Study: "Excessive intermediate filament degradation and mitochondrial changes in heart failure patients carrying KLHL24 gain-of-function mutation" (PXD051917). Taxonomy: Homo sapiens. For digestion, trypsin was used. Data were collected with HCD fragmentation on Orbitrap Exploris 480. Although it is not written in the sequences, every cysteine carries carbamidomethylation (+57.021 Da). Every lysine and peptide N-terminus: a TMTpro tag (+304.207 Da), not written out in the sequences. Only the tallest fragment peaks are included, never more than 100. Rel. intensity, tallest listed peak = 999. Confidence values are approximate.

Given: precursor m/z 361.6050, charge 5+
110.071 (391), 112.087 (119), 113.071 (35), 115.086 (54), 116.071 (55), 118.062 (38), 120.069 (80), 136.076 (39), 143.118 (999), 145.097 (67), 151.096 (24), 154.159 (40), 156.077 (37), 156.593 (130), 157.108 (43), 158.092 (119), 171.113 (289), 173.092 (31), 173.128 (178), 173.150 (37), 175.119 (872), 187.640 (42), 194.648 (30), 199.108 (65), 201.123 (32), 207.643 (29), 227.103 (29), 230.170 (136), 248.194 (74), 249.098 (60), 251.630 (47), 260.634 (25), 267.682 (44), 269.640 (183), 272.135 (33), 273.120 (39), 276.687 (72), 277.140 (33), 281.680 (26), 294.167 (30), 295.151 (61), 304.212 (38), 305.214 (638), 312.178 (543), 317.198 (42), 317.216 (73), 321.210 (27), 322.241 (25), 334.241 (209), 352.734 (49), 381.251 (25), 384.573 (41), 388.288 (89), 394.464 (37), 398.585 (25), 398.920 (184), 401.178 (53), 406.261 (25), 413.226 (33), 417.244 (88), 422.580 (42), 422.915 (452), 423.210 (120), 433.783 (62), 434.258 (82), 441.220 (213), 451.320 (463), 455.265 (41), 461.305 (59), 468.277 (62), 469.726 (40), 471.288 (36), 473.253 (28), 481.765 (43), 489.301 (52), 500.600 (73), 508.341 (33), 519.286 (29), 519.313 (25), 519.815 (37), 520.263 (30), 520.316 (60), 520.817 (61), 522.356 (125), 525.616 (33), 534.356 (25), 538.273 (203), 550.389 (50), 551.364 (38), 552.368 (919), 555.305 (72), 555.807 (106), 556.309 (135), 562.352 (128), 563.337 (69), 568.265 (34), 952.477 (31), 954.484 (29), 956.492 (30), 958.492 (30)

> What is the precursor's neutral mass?
Multiplying (m/z − 1.00728) by 5 gives a neutral mass of 1802.989 Da.

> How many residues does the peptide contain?
Residue count: 9.

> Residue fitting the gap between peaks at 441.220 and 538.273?
Gap of 97.053 observed, consistent with residue mass 97.053 for proline (P).

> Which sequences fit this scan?
EKERDPEHR - 99%

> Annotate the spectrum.
imm H = 110.071; imm R-17 = 112.087; y2^2 = 156.593; y1-18 = 157.108; y1-17 = 158.092; y1 = 175.119; y4-18^2 = 260.634; y4^2 = 269.640; y2-18 = 294.167; y2-17 = 295.151; whole tag = 305.214; y2 = 312.178; b4^3 = 384.573; internal ERD = 401.178; a1 = 406.261; b5^3 = 422.915; y3-18 = 423.210; b2^2 = 433.783; b1 = 434.258; y3 = 441.220; b6^3 = 455.265; y7^2 = 469.726; b3-18^2 = 489.301; y4-18 = 520.263; y4 = 538.273

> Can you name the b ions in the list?
b1, b2, b4, b5 and b6.

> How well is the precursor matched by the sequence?
Theoretical m/z 361.6050; mass error +0.1 ppm.